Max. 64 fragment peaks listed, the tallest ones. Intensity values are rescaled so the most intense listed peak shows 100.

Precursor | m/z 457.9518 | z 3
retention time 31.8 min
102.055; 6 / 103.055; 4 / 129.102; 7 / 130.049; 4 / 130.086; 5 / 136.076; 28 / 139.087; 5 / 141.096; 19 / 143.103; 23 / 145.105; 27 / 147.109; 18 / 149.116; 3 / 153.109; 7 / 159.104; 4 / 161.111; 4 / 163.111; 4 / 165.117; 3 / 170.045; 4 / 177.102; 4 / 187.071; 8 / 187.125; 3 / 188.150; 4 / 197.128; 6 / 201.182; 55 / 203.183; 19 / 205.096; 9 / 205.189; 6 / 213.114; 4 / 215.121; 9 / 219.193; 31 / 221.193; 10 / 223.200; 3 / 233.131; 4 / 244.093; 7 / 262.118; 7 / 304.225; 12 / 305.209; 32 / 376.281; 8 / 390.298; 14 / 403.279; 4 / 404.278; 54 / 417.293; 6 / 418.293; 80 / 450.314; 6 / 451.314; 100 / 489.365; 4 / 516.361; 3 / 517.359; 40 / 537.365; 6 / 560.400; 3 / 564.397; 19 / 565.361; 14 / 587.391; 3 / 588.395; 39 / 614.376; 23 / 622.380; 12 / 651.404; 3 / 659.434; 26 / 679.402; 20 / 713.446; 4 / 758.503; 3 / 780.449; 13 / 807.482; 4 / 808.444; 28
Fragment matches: y_1 +K[iTRAQ8plex] (451.314), y_2 +I (564.397), y_5 +GGE (807.482), b_1 +[iTRAQ8plex]-I (418.293), b_2 +F (565.361), b_3 +G (622.380), b_4 +G (679.402), b_5 +E (808.444), a_1 (390.298), a_2 (537.365), a_4 (651.404), a_5 (780.449), int(FGG) (262.118), imm(E) (102.055), tag ion (305.209)
Proposed sequence: [iTRAQ8plex]-IFGGEIK[iTRAQ8plex] (prob. 0.99)
Mods: an iTRAQ 8-plex tag on the N-terminus and an iTRAQ 8-plex tag on K7; Molecular formula: C50[13C]14H106N14[15N]2O16; Monoisotopic mass: 1370.8383 Da; Error: -3.4 ppm; Share of listed intensity explained: 38%; Cleavages seen: 6 of 6; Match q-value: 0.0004; From protein: Protein disulfide-isomerase (P4hb, P09103); Position in protein: 250-256; Organism: Mus musculus; Precursor neutral mass: 1370.834 Da; Stretches of unproven order: none

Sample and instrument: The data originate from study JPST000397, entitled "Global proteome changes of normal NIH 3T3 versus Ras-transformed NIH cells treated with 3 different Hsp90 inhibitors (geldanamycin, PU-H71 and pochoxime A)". Species sampled: Mus musculus. Sample details: material: cultured fibroblast cells; time: 24 h treatment; medium: DMEM with 10% fetal bovine serum; mixed in run: normal NIH-3T3 and Ras-transformed NIH-3T3 cells treated with vehicle (DMSO), geldanamycin, PU-H71 or pochoxime A. Peptides were produced with trypsin as the protease. Spectra were acquired on TripleTOF 5600.